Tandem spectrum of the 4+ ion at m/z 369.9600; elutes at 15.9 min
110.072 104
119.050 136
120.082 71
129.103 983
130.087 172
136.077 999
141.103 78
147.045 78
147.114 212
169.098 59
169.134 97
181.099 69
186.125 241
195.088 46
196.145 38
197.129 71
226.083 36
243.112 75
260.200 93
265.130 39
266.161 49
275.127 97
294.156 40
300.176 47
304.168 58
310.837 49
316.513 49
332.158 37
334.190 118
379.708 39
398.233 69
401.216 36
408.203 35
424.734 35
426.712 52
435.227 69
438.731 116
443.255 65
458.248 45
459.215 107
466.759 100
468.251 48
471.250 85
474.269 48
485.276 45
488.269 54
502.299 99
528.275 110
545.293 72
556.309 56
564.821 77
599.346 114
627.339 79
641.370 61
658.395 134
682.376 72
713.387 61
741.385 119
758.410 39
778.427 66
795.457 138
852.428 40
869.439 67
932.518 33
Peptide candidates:
- YGKPVHHGVNQLK, 99%
Modified residues: none
Molecular formula: C67H105N21O17
Calculated mass: 1475.7997 Da
Share of listed intensity explained: 73%
Bond coverage: 9 of 12
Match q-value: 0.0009
Species: Homo sapiens
Measured neutral mass: 1475.811 Da
Termini: one end was not made by the enzyme
Identified fragments: imm. Y 136.077, y1-18 129.103, int. GK 186.125, y1 147.114, y1-17 130.087, y7 795.457, y6 658.395, int. PVH 334.190, b8^2 438.731, int. PVHHG 528.275, imm. H 110.072, y8^2 466.759, y4 502.299, int. PV-28 169.134, int. HH 275.127, y2 260.200, int. PVHH 471.250, int. PVHHGV 627.339, y10^2 564.821, int. NQ 243.112, b6 682.376, b10^2 545.293, int. PV 197.129, y7^2 398.233, y7-17 778.427, y6-17 641.370, y10-17^2 556.309, b9^2 488.269, int. HG 195.088, y4-17 485.276, y8-17^2 458.248, b3-17 332.158, b7-18^2 401.216, int. HGVN 408.203, y8 932.518

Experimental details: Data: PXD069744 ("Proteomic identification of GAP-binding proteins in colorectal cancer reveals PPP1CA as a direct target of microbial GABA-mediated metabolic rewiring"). The sample was taken from Homo sapiens. Experimental condition: strain: RKO; material: cell lysate; health: colorectal cancer; treatment: glyceraldehyde 3-phosphate. Enzymatic digestion was performed using trypsin. Spectra were recorded on Orbitrap Fusion Lumos using HCD fragmentation.